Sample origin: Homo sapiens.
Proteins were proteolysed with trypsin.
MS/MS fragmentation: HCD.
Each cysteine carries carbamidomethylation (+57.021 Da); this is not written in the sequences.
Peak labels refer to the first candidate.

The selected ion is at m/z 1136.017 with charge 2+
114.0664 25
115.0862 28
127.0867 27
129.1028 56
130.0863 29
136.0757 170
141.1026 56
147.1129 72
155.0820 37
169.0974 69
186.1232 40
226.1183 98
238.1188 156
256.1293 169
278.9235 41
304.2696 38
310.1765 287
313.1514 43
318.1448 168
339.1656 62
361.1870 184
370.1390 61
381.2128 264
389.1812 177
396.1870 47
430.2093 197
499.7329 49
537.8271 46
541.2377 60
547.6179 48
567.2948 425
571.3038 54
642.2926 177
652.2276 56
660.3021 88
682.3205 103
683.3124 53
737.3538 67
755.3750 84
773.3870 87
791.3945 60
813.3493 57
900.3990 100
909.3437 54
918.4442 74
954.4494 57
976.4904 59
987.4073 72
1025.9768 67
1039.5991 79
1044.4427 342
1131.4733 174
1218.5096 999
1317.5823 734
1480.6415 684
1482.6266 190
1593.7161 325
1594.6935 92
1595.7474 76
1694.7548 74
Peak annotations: y1+ at 147.1129; y2+ at 310.1765; y3+ at 381.2128; y4+ at 567.2948; y5+ at 682.3205; y6+ at 813.3493; y7+ at 900.3990; y9+ at 1044.4427; y10+ at 1131.4733; y11+ at 1218.5096; y12+ at 1317.5823; y13+ at 1480.6415; y14+ at 1593.7161; y15+ at 1694.7548; y19++ at 1025.9768; b3+ at 318.1448; b4+ at 389.1812; b8+ at 791.3945; b9+ at 954.4494; y1-H2O+ at 129.1028; y1-NH3+ at 130.0863; b7-H2O+ at 660.3021; b8-H2O+ at 773.3870; a4+ at 361.1870; int GP-CO at 127.0867; int PA-CO at 141.1026; int GP at 155.0820; int PA at 169.0974; int GPA at 226.1183; int PAS-H2O at 238.1188; int PAS at 256.1293; int GPAS at 313.1514; imm(Y) at 136.0757
Peptide: YGPASTTLYVSSGSSMDWAYK
P(correct): 0.99
Alternative assignments: none close
Modifications: none | Source protein: Carboxypeptidase A6 (CPA6, Q8N4T0) | Organism: Homo sapiens | Neutral mass: 2270.019 Da | Order taken from the database: Y1-G2, S5-T6, G13-S14